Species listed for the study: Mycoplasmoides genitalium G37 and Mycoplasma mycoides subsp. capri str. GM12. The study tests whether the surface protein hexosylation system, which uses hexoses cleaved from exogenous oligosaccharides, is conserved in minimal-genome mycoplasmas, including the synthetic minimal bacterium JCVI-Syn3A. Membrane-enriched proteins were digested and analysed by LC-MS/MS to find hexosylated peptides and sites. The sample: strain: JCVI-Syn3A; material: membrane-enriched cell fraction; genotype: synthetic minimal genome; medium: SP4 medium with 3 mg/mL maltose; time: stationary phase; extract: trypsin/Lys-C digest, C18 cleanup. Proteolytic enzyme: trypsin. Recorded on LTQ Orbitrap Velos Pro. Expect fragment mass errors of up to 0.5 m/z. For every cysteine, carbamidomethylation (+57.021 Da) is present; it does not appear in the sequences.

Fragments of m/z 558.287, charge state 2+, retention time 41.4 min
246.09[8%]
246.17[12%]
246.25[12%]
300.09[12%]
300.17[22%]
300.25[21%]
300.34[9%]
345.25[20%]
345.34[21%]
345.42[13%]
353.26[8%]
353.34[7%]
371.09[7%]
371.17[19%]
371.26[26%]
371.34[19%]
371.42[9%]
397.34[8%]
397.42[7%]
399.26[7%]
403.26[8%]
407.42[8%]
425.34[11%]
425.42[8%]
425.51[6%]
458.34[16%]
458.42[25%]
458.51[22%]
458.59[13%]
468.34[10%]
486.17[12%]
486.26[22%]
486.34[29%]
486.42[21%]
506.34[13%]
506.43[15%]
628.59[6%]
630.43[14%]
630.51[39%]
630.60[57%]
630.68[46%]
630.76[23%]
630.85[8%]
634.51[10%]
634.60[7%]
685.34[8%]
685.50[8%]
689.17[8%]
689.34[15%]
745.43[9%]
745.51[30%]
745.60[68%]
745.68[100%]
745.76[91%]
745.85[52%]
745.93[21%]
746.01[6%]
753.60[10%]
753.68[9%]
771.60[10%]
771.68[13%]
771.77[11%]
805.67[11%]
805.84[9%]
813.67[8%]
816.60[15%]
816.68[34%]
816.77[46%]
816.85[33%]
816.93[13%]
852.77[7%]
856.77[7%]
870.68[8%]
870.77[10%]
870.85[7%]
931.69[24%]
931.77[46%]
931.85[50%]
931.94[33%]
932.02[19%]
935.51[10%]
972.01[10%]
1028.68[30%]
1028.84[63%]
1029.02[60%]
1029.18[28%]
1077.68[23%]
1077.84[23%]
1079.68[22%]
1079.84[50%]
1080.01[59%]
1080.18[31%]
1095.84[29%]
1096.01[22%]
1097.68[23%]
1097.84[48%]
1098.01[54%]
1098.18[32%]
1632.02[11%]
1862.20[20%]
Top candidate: SPDADATLVAR
Estimated probability: 0.90
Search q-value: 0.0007
What each peak is: 246.25 [y(2)] | 300.17 [b(3)] | 345.34 [y(3)] | 353.26 [b(4)-18] | 371.26 [b(4)] | 458.51 [y(4)] | 468.34 [b(5)-18] | 486.34 [b(5)] | 630.60 [y(6)] | 745.68 [y(7)] | 753.60 [b(8)-18] | 771.68 [b(8)] | 816.77 [y(8)] | 852.77 [b(9)-18] | 870.77 [b(9)] | 931.85 [y(9)] | 1028.84 [y(10)]